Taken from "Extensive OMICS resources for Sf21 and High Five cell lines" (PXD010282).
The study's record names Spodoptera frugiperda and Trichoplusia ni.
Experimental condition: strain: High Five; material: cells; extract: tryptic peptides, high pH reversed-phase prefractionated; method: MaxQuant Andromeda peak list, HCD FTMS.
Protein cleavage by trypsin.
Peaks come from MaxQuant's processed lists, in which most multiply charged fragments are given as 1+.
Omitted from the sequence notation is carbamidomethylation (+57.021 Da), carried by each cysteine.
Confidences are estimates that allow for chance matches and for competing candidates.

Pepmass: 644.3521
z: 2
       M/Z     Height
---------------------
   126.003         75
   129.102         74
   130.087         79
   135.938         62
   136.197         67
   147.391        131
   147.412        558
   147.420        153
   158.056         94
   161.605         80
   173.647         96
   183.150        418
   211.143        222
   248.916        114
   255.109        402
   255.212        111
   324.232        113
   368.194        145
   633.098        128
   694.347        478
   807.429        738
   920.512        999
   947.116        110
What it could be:
1. (carb)-NPLIITSMLDK	0.85
Modified residues: carbamylation on the N-terminus | Calculated monoisotopic mass: 1286.6904 Da | Mass error: -0.6 ppm | Intensity explained: 67% | Bond coverage: 5 of 10 | Order not fixed by the main ion series: T6-K11
Fragment assignments:
m/z 920.51: y8
m/z 807.43: y7
m/z 694.35: y6
m/z 183.15: int PL-CO
m/z 255.11: b2
m/z 211.14: int PL
m/z 368.19: b3
m/z 158.06: b1
m/z 130.09: y1-NH3
m/z 129.10: y1-H2O